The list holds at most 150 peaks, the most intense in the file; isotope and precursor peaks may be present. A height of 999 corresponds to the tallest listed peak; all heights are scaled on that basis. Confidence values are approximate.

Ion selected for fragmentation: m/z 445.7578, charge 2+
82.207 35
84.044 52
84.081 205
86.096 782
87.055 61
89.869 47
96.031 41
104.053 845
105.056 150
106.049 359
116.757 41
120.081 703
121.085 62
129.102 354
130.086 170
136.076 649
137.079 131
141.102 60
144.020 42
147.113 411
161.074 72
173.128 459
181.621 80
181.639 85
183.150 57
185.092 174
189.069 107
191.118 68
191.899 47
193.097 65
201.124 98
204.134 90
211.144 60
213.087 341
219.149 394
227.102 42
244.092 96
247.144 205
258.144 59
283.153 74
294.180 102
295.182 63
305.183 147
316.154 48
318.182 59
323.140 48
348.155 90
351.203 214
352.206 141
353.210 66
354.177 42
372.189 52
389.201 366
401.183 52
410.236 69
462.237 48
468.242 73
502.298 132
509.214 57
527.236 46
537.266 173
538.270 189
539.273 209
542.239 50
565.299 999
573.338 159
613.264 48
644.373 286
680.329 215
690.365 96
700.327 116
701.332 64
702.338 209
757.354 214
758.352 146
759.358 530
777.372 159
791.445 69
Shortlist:
  VFAAIGQGK: 99%
Modifications: none
Matched intensity: 31%
Backbone bonds with an ion: 6 of 8
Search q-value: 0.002
Peak annotations: imm(L/I) 86.096, imm(F) 120.081, y1 147.113, a2 219.149, y1-18 129.102, y7 644.373, imm(K-17) 84.081, b2 247.144, y1-17 130.086, y6 573.338, b5 502.298, y2 204.134, y8 791.445, imm(F) isotope 121.085, b3 318.182, y4-17 372.189, imm(Q-17) 84.044
Likely co-fragmented peptide: MGYGEGFK, charge 2, m/z 444.70; its peaks: b2 189.069, y2 294.180, y3 351.203, y5 537.266, y6 700.327, y7 757.354

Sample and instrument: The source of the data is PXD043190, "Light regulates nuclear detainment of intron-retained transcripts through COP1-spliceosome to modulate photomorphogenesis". Sample origin: Arabidopsis thaliana. Experimental condition: genotype: DCS1 overexpression (YFP tag); treatment: immunoprecipitation bait DCS1 (YFP tag). The peptides come from proteins digested with trypsin. The measurements used Orbitrap Fusion as the mass spectrometer and HCD for fragmentation.